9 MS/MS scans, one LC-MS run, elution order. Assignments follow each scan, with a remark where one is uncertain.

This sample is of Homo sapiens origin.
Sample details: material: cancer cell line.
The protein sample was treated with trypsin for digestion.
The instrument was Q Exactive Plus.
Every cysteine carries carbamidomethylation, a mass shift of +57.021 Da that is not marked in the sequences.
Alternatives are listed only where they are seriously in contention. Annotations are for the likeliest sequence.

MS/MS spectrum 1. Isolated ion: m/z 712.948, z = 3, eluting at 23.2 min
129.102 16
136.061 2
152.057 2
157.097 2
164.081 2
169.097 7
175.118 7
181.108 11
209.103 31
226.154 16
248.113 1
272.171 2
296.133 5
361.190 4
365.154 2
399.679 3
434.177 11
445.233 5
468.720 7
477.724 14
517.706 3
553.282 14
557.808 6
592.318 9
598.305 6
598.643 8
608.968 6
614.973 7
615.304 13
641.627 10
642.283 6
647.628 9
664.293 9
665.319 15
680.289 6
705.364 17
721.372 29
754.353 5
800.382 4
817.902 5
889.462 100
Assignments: 889.462 [y9+], 209.103 [b2+], 721.372 [y7+], 705.364 [y14-H3PO4++], 226.154 [int(PK)], 553.282 [y5+], 181.108 [a2+], 592.318 [y12-H3PO4++], 175.118 [y1+], 169.097 [int(PA)], 680.289 [precursor-H3PO4+++], 557.808 [y11++], 296.133 [b3+], 754.353 [y14++], 445.233 [y9++], 361.190 [y7++], 365.154 [b4-H3PO4+]
Peptide matches:
1. HASS(ph)S(ph)PES(ph)PKPAPAPGSHR | 0.75
2. HAS(ph)SS(ph)PES(ph)PKPAPAPGSHR | 0.20

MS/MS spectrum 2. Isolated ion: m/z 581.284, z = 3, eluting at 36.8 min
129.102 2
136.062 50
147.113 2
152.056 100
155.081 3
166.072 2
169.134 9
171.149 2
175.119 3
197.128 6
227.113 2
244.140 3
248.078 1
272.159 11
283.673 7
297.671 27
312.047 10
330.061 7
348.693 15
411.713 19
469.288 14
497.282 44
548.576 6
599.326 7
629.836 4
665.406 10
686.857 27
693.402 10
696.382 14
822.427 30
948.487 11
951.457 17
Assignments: 497.282 [b5+], 822.427 [y9-H3PO4+], 686.857 [b14-H3PO4++], 297.671 [b6++], 411.713 [y9-H3PO4++], 951.457 [y10-H3PO4+], 348.693 [y7++], 696.382 [y7+], 469.288 [a5+], 272.159 [y3+], 948.487 [b10-H3PO4+], 693.402 [b7+], 665.406 [a7+], 169.134 [int(VP-CO)], 599.326 [y6+], 197.128 [int(VP)], 629.836 [b13-H3PO4++], 155.081 [int(PG)], 244.140 [b2+], 227.113 [b2-NH3+]
Peptide matches:
1. SRPGVPVEGS(ph)PGRNPGV | 0.99

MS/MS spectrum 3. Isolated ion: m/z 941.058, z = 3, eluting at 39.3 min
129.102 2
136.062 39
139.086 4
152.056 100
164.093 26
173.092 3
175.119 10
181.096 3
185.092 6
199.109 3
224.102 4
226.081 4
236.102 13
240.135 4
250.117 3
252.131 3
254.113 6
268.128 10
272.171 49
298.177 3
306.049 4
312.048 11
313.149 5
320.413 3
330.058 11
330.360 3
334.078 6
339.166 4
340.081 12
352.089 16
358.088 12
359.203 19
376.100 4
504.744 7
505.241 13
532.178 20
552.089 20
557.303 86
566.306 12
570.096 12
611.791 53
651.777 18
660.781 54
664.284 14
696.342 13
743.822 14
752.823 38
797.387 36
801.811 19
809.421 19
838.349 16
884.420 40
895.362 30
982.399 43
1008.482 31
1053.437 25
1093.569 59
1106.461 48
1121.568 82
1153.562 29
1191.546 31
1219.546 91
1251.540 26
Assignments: 1219.546 [b12+], 557.303 [y5+], 1121.568 [b12-H3PO4+], 660.781 [y14-H3PO4++], 272.171 [y2+], 1106.461 [b11+], 982.399 [y10+], 884.420 [y10-H3PO4+], 752.823 [y16-H3PO4++], 797.387 [y9-H3PO4+], 1008.482 [b11-H3PO4+], 1191.546 [a12+], 895.362 [y9+], 1153.562 [y13-H3PO4+], 1251.540 [y13+], 1053.437 [y11+], 359.203 [y3+], 801.811 [y16++], 352.089 [int(PSS(ph))], 838.349 [y8+], 664.284 [b6+], 566.306 [b6-H3PO4+], 175.119 [y1+], 504.744 [b11-H3PO4++], 334.078 [int(PSS(ph)-H2O)], 185.092 [int(PS)], 313.149 [b4-H3PO4+], 173.092 [b2+], 298.177 [int(IPS)], 199.109 [int(PT)], 181.096 [int(PT-H2O)]
Peptide matches:
1. ATAS(ph)PRPSSGNIPSS(ph)PTASGGGS(ph)PTSPR | 0.95

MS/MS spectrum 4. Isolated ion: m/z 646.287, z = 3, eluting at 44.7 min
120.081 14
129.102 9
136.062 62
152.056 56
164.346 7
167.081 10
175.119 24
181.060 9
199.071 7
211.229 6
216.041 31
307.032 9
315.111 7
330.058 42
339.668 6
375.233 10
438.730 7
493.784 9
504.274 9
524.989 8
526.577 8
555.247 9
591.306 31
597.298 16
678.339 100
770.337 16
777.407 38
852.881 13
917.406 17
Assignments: 678.339 [y6+], 777.407 [y7+], 591.306 [y5+], 175.119 [y1+], 120.081 [imm F], 375.233 [y3+], 504.274 [y4+], 339.668 [y6++]
Peptide matches:
1. S(ph)QERPGN(deam)FYVSSESIR | 0.40
2. S(ph)Q(deam)ERPGNFYVSSESIR | 0.40
3. S(ph)QERPGNFYVSSESIR isolated at M+1 | 0.10

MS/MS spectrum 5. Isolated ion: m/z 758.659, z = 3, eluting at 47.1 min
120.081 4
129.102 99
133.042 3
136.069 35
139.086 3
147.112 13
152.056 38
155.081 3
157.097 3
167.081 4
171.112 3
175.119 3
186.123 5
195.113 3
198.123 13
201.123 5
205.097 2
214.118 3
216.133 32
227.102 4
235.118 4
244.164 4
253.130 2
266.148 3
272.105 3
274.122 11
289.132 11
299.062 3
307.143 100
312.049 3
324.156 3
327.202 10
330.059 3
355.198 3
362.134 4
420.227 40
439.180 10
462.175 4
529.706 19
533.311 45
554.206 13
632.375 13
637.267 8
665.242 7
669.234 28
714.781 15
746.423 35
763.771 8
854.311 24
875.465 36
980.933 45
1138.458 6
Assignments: 307.143 [y2+], 129.102 [y1-H2O+], 980.933 [y17-H3PO4++], 533.311 [y4+], 420.227 [y3+], 875.465 [y7+], 746.423 [y6+], 216.133 [b2+], 669.234 [int(PPEDDD)], 198.123 [b2-H2O+], 554.206 [int(PPEDD)], 632.375 [y5+], 147.112 [y1+], 289.132 [y2-H2O+], 274.122 [int(IC)], 439.180 [int(PPED)], 327.202 [int(NVL)], 1138.458 [b11-H3PO4+], 186.123 [int(NV-CO)], 227.102 [int(PE)], 133.042 [imm C(cam)], 324.156 [int(PPE)], 214.118 [int(NV)], 195.113 [int(PP)], 157.097 [b3++]
Peptide matches:
1. SKPPEDDDANS(ph)YENVLICK | 0.95

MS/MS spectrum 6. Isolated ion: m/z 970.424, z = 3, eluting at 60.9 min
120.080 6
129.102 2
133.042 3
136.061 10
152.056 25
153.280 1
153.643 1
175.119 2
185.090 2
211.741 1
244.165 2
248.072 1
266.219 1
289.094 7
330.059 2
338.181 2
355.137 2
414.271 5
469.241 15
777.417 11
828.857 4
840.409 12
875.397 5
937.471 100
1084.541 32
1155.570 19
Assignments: 937.471 [y8+], 1084.541 [y9+], 1155.570 [y10+], 469.241 [y8++], 840.409 [y7+], 777.417 [b8-H3PO4+], 289.094 [int(CQ)], 120.080 [imm F], 875.397 [b8+], 133.042 [imm C(cam)], 338.181 [y2+], 175.119 [y1+], 185.090 [int(PS)]
Peptide matches:
1. IGLNNS(ph)PVN(deam)GNSSCQMAFPSSQSLYR | 0.65
2. IGLNNS(ph)PVNGN(deam)SSCQMAFPSSQSLYR | 0.15

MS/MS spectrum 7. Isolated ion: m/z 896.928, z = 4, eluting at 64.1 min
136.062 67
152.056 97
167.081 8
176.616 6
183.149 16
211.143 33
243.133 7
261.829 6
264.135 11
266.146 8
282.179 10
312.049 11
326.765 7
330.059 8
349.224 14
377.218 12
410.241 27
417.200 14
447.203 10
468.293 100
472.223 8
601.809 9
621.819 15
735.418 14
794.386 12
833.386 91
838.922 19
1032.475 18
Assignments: 468.293 [y4+], 833.386 [y7+], 410.241 [int(PQAL)], 1032.475 [y9+], 621.819 [y11++], 735.418 [y7-H3PO4+], 417.200 [y7++], 282.179 [int(PLA)], 472.223 [y8-H2O++]
Peptide matches:
1. GSVPS(ph)PSPRPQALDATQVPS(ph)PLPLAQPST(ph)PPVR | 0.15
2. GSVPS(ph)PS(ph)PRPQALDATQVPSPLPLAQPST(ph)PPVR | 0.10
3. GSVPSPS(ph)PRPQALDATQVPS(ph)PLPLAQPST(ph)PPVR | 0.05
4. GSVPS(ph)PSPRPQALDATQVPS(ph)PLPLAQPS(ph)TPPVR | 0.05

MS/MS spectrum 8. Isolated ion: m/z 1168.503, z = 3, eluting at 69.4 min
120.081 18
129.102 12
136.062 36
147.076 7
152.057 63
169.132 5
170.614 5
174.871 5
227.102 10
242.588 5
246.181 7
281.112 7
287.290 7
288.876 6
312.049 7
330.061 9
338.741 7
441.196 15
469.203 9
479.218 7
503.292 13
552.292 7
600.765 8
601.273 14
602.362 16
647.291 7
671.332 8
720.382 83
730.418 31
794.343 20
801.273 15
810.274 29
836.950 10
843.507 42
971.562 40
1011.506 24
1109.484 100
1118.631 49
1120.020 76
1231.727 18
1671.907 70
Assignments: 1671.907 [y14+], 1118.631 [y9+], 843.507 [y7+], 971.562 [y8+], 730.418 [y6+], 810.274 [b15-H3PO4++], 1231.727 [y10+], 120.081 [imm F], 602.362 [y5+], 441.196 [int(PEVD)], 503.292 [y4+]
Peptide matches:
1. KTS(ph)DDGGDS(ph)PEHDTDIPEVDLFQLQVNTLR isolated at M+2 | 0.35
2. KT(ph)SDDGGDS(ph)PEHDTDIPEVDLFQLQVNTLR isolated at M+2 | 0.30
3. KTSDDGGDS(ph)PEHDT(ph)DIPEVDLFQLQVNTLR isolated at M+2 | 0.10
4. KT(ph)S(ph)DDGGDSPEHDTDIPEVDLFQLQVNTLR isolated at M+2 | 0.05

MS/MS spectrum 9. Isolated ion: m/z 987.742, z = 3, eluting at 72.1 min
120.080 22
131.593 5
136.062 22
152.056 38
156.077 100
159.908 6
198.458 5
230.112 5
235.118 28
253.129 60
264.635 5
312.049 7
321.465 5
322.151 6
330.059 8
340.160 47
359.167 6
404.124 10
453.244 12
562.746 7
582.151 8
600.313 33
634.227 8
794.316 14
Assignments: 156.077 [y1+], 253.129 [y2+], 340.160 [y3+], 600.313 [y5+], 235.118 [y2-H2O+], 120.080 [imm F], 453.244 [y4+], 404.124 [int(CDQ)], 582.151 [b5+], 322.151 [y3-H2O+], 230.112 [int(TQ)]
Peptide matches:
1. NNS(ph)GEAGGAATQELFCSACDQLFLSPH | 0.35
2. NNSGEAGGAATQELFCS(ph)ACDQLFLSPH | 0.20